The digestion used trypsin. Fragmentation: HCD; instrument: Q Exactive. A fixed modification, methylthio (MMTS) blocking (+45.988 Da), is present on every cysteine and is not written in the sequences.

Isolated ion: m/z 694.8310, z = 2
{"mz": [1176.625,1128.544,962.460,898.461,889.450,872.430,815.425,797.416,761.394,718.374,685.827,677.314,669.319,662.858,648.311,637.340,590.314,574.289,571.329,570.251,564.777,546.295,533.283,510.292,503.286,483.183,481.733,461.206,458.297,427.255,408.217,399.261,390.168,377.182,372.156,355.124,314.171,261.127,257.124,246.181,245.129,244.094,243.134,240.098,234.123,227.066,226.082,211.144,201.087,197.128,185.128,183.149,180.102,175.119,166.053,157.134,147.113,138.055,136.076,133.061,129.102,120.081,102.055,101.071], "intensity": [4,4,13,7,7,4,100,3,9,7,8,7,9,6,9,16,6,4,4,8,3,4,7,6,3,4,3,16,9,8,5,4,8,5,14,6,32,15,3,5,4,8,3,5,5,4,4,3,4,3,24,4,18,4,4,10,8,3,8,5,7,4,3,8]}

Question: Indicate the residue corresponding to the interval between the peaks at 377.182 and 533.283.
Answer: Spacing 156.101 -> arginine (R), residue mass 156.101.

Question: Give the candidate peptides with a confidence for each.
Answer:
* QDQQQLDRPFN [very strong]

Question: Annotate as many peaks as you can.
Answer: y1 = 133.061; y3 = 377.182; y4 = 533.283; y5 = 648.311; y6 = 761.394; y7 = 889.450; b2 = 244.094; y7-NH3 = 872.430; y9-NH3 = 1128.544; y9-NH3^2 = 564.777; b2-H2O = 226.082; b2-NH3 = 227.066; b3-NH3 = 355.124; b4-NH3 = 483.183; a1 = 101.071; precursor-H2O^2 = 685.827; imm. F = 120.081

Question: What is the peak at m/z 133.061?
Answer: Peak at m/z 133.061, assigned y1: the last residue (N), charge 1+.

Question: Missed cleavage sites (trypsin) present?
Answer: No, none.

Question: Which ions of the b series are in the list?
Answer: b2.